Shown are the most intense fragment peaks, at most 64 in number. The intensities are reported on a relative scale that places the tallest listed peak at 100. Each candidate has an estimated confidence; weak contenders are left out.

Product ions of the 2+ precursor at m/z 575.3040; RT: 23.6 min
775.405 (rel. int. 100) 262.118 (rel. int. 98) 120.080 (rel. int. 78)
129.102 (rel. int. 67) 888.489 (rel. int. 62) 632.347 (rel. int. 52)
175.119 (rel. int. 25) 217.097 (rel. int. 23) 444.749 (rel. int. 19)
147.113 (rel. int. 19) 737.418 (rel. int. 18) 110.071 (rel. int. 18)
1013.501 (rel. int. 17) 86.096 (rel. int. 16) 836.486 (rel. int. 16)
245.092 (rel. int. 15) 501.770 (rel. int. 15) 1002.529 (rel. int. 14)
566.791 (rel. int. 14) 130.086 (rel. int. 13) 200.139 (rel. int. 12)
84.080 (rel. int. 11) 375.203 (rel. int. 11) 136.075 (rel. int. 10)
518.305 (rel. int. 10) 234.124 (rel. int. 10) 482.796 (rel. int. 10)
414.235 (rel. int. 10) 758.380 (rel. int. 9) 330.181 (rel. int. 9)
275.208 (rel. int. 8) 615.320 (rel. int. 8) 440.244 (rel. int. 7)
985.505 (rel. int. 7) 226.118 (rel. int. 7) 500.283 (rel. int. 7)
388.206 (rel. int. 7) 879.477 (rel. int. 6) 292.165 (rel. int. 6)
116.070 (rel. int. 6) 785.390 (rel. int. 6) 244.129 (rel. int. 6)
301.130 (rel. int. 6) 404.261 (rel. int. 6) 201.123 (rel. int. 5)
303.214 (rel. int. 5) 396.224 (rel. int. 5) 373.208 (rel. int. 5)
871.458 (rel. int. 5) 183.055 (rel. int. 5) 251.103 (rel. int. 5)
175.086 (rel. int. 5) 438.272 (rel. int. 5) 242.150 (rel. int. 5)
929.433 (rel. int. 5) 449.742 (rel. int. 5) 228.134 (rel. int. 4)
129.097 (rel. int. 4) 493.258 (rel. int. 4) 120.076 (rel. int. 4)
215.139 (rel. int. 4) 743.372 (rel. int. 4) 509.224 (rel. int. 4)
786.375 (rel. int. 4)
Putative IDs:
- FNIE[Methyl]NNTKR (highly likely, 90%)
Modifications: methylation on E4
Chemical formula: C49H80N16O16
Mass error: -0.3 ppm
Backbone bonds with an ion: 8 of 8
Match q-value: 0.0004
Peak identities: 175.119 (y1) | 303.214 (y2) | 404.261 (y3) | 518.305 (y4) | 632.347 (y5) | 775.405 (y6) | 388.206 (y6^2) | 888.489 (y7) | 444.749 (y7^2) | 1002.529 (y8) | 501.770 (y8^2) | 262.118 (b2) | 375.203 (b3) | 615.320 (y5-17) | 758.380 (y6-17) | 871.458 (y7-17) | 985.505 (y8-17) | 493.258 (y8-17^2) | 245.092 (b2-17) | 234.124 (a2) | 566.791 (prec-17^2) | 200.139 (int(NI-28)) | 228.134 (int(NI)) | 84.080 (immonium K-17) | 86.096 (immonium L/I) | 120.080 (immonium F)

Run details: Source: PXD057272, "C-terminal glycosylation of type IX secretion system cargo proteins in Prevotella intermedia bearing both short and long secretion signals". The sample under study is from Prevotella intermedia ATCC 25611 = DSM 20706. Conditions of this sample: strain: ATCC 25611; medium: brain-heart infusion and tryptic soy broth with hemin, vitamin K and cysteine; time: 24 h growth. Proteolysis: trypsin. The instrument used was Orbitrap Fusion Lumos.